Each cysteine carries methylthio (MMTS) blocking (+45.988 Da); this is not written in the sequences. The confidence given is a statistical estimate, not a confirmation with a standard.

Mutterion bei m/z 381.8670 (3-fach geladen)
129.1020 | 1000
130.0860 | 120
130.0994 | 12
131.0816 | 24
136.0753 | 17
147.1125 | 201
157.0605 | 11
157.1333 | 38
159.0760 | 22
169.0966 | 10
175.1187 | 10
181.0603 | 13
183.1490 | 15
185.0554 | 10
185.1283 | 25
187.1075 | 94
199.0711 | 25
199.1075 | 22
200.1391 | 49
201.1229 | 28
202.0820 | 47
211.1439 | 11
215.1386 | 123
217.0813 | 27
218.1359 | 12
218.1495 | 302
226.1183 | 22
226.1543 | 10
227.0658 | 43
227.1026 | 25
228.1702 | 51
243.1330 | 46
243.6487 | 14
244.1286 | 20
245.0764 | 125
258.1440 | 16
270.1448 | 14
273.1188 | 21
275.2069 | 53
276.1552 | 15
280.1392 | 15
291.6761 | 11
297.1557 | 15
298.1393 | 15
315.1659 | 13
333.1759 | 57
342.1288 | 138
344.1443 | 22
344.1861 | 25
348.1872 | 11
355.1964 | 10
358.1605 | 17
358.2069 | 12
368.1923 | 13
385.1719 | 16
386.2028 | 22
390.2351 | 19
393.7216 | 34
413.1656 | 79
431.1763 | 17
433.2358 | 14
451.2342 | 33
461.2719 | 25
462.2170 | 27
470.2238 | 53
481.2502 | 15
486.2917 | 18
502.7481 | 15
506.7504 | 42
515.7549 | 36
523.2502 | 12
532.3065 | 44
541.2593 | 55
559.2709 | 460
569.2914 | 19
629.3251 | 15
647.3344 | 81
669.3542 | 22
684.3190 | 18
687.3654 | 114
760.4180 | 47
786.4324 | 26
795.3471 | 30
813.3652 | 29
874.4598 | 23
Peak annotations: 129.1020 = y1-H2O+, 130.0860 = y1-NH3+, 147.1125 = y1+, 200.1391 = y2-H2O+, 201.1229 = y2-NH3+, 215.1386 = a2+, 218.1495 = y2+, 243.1330 = b2+, 280.1392 = y5++, 315.1659 = y3-H2O+, 333.1759 = y3+, 342.1288 = internal-PED, 344.1443 = internal-EDV, 344.1861 = y6++, 355.1964 = internal-KPE, 358.1605 = b3+, 393.7216 = y7++, 413.1656 = internal-PEDA, 451.2342 = y8++, 462.2170 = y4+, 470.2238 = internal-KPED, 506.7504 = y9-H2O++, 515.7549 = y9++, 541.2593 = y5-H2O+, 559.2709 = y5+, 669.3542 = y6-H2O+, 687.3654 = y6+, 786.4324 = y7+
Peptide candidates: {"IEDVKPEDAK": "99%"}
Calculated monoisotopic mass: 1142.5819 Da
Precursor error: -2.4 ppm
Share of listed intensity explained: 69%
Bonds covered: 9 of 9
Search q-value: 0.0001
Precursor neutral mass: 1142.579 Da
Order not fixed by the main ion series: none
Probably mixed in: IASNLDAADKK (3+, m/z 382.54): 185.1283 = b2+, 275.2069 = y2+, 386.2028 = b4+, 390.2351 = y3+, 461.2719 = y4+, 532.3065 = y5+, 647.3344 = y6+, 760.4180 = y7+, 874.4598 = y8+

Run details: Biological source: Marchantia polymorpha. The protease here was trypsin. The spectra come from Orbitrap Exploris 480, and fragmentation was by HCD.